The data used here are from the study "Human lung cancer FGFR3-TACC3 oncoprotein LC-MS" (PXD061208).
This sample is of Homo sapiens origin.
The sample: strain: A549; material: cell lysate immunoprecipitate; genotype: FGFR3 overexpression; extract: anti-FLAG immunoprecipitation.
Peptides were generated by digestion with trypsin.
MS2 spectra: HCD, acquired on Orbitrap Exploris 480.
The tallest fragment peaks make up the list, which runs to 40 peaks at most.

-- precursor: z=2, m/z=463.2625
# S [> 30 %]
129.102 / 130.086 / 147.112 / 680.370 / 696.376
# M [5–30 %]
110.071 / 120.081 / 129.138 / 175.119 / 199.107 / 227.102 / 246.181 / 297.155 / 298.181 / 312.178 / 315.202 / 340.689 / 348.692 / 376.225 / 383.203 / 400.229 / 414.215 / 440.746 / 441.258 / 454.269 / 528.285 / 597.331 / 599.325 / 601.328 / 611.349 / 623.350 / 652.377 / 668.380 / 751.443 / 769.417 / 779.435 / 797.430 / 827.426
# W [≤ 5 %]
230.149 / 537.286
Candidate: KTPAQPQR
Match probability: 99%
PTMs: none
Calculated monoisotopic mass: 924.5141 Da
Intensity explained: 22%
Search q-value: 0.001
Protein: Targeting protein for Xklp2 (TPX2, Q9ULW0)
Residues: 112-119
Measured neutral mass: 924.510 Da
Order not fixed by the main ion series: none
Matched peaks: y(1) at 175.119; y(3) at 400.229; y(4) at 528.285; y(5) at 599.325; y(6) at 696.376; y(6)^2+ at 348.692; y(7) at 797.430; b(2) at 230.149; b(6) at 623.350; b(6)^2+ at 312.178; y(3)-NH3 at 383.203; int(PAQ) at 297.155